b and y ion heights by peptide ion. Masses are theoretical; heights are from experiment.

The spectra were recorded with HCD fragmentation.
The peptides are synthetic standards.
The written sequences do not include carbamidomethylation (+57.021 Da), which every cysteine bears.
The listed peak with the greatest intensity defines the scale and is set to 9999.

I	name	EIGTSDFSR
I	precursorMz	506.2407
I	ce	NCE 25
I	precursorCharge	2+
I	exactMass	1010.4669
m/z	相対強度	帰属
175.119	292	y1
243.134	1533	b2
262.151	944	y2
300.155	103	b3
306.143	170	y5^2+
356.667	484	y6^2+
385.177	431	y7^2+
401.203	89	b4
409.219	1557	y3
441.719	238	y8^2+
488.235	4121	b5
524.246	2627	y4
611.278	7182	y5
712.326	1037	y6
769.348	9999	y7
882.432	109	y8
$$$$

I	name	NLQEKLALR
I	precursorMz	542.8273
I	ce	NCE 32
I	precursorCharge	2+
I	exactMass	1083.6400
m/z	相対強度	帰属
175.119	3383	y1
228.134	3652	b2
288.203	1219	y2
300.713	289	y5^2+
356.193	2387	b3
359.240	3564	y3
365.235	220	y6^2+
429.264	2639	y7^2+
472.324	5131	y4
485.235	654	b4
485.806	5214	y8^2+
600.419	5668	y5
613.330	129	b5
726.414	612	b6
729.462	8944	y6
797.452	308	b7
857.520	9999	y7
910.536	179	b8
970.604	179	y8
$$$$

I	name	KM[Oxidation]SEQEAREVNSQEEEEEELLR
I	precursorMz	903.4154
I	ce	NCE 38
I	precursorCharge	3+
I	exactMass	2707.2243
m/z	相対強度	帰属
175.119	9999	y1
288.203	2099	y2
401.287	2678	y3
530.330	2489	y4
659.372	3977	y5
788.415	2898	y6
917.457	2651	y7
980.466	3444	y16^2+
1046.500	3296	y8
1109.017	1586	y18^2+
1173.538	1564	y19^2+
1175.543	2868	y9
1217.054	3510	y20^2+
$$$$

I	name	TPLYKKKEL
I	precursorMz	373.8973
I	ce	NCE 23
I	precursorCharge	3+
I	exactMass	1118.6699
m/z	相対強度	帰属
132.102	129	y1
199.108	246	b2
389.239	145	y3
404.750	651	y6^2+
461.292	2605	y7^2+
494.795	378	b8^2+
509.818	9999	y8^2+
517.334	286	y4
645.429	334	y5
808.493	710	y6
$$$$

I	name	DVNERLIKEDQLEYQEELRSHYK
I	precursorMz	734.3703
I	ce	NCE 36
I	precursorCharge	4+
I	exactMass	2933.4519
m/z	相対強度	帰属
147.113	9735	y1
215.103	4426	b2
307.648	961	b5^2+
310.176	9999	y2
329.146	969	b3
364.190	350	b6^2+
402.230	2734	y6^2+
447.235	1114	y3
458.188	193	b4
466.751	1014	y7^2+
484.780	115	b8^2+
528.274	219	b13^3+
531.272	873	y8^2+
534.267	1306	y4
549.301	4194	b9^2+
595.302	1594	y9^2+
606.815	4023	b10^2+
614.289	4545	b5
670.844	1308	b11^2+
676.833	3432	y10^2+
690.368	1212	y5
699.008	660	y16^3+
711.343	424	b17^3+
727.373	5126	b6
727.386	5126	b12^2+
741.355	3762	y11^2+
774.397	183	y18^3+
791.907	684	b13^2+
797.897	2783	y12^2+
801.071	370	b19^3+
803.452	1439	y6
826.431	244	y19^3+
830.082	430	b20^3+
840.457	7826	b7
861.926	1235	y13^2+
869.445	207	y20^3+
873.439	470	b14^2+
875.768	571	b21^3+
907.459	1561	y21^3+
919.439	1462	y14^2+
932.495	1255	y7
937.468	238	b15^2+
968.552	1938	b8
983.961	1177	y15^2+
1048.008	815	y16^2+
1061.537	2007	y8
1066.511	201	b17^2+
1097.595	537	b9
1189.596	906	y9
1212.622	368	b10
$$$$

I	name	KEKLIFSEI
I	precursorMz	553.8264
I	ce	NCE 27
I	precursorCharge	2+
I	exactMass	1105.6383
m/z	相対強度	帰属
132.102	7323	y1
258.145	909	b2
261.145	2695	y2
348.177	3579	y3
380.242	336	b6^2+
386.240	2137	b3
423.758	812	b7^2+
488.279	9232	b8^2+
495.245	3571	y4
499.324	2981	b4
608.329	1002	y5
612.408	8593	b5
721.413	280	y6
759.476	8598	b6
846.508	6205	b7
849.508	2358	y7
975.551	9999	b8
978.551	3298	y8
$$$$

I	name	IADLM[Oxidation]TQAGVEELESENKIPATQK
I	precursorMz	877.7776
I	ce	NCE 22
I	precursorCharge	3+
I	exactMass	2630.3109
m/z	相対強度	帰属
147.113	352	y1
185.128	3027	b2
275.171	287	y2
300.155	6196	b3
376.219	486	y3
413.239	2668	b4
450.269	293	y8^2+
544.309	4809	y5
558.306	939	y10^2+
560.275	3100	b5
622.828	439	y11^2+
657.393	502	y6
661.323	870	b6
679.370	518	y12^2+
743.891	457	y13^2+
789.381	1649	b7
808.412	1313	y14^2+
857.947	498	y15^2+
860.418	1731	b8
886.457	7377	y16^2+
899.531	340	y8
917.440	230	b9
921.976	7294	y17^2+
986.005	4128	y18^2+
1016.508	378	b10
1036.529	9999	y19^2+
1044.512	787	b19^2+
1110.047	6923	y20^2+
1115.605	401	y10
1166.589	1835	y21^2+
1224.102	3664	y22^2+
1259.621	832	y23^2+
$$$$

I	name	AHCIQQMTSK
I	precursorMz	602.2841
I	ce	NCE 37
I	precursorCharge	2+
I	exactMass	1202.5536
m/z	相対強度	帰属
147.113	1215	y1
209.103	9999	b2
234.145	2021	y2
305.642	217	b5^2+
335.193	1675	y3
369.134	3008	b3
466.233	1273	y4
482.218	612	b4
566.766	1271	y9^2+
594.292	1266	y5
610.277	918	b5
722.350	925	y6
738.335	904	b6
835.434	1158	y7
869.376	207	b7
995.465	3442	y8
$$$$

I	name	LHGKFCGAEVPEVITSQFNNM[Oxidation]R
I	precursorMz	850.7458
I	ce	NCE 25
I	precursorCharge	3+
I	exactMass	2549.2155
m/z	相対強度	帰属
175.119	890	y1
251.150	3098	b2
322.154	690	y2
436.197	659	y3
500.737	1849	b9^2+
550.240	1665	y4
550.271	3134	b10^2+
598.798	854	b11^2+
663.319	3999	b12^2+
697.309	3608	y5
712.853	4343	b13^2+
726.351	3064	y12^2+
769.395	799	b14^2+
775.885	532	y13^2+
819.919	951	b15^2+
825.367	2232	y6
871.424	585	b8
912.399	4814	y7
1000.467	2134	b9
1013.447	8817	y8
1099.535	9999	b10
1126.531	3398	y9
1225.599	1423	y10
1424.699	769	b13
1451.695	2837	y12
$$$$